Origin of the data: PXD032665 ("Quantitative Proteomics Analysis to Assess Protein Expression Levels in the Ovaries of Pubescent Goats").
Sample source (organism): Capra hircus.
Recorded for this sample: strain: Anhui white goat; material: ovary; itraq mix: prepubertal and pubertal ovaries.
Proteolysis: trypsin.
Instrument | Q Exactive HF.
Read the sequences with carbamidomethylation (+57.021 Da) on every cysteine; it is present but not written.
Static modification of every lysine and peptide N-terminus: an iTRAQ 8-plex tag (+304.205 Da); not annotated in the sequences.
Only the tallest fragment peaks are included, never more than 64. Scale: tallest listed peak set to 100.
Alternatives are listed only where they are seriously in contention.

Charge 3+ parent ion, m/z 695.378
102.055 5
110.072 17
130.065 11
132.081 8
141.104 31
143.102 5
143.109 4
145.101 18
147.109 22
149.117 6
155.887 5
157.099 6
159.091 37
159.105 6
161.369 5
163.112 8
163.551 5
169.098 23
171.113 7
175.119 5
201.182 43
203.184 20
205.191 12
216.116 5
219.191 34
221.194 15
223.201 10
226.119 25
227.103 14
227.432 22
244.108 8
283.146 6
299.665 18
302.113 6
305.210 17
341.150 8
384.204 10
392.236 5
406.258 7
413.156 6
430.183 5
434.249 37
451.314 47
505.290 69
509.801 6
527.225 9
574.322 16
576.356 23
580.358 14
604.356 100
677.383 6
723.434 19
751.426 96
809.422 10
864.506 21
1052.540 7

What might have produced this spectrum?
EAVFIPAGWDNEK (firm, 99%)

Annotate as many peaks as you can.
* 102.055 = imm. E
* 159.091 = imm. W
* 169.098 = int PA
* 171.113 = int AV
* 226.119 = int PAG
* 244.108 = int GW
* 302.113 = int WD
* 305.210 = intact tag
* 406.258 = a1
* 434.249 = b1
* 451.314 = y1
* 505.290 = b2
* 576.356 = a3
* 580.358 = y2
* 604.356 = b3
* 677.383 = y3-NH3
* 723.434 = a4
* 751.426 = b4
* 809.422 = y4
* 864.506 = b5
* 1052.540 = y6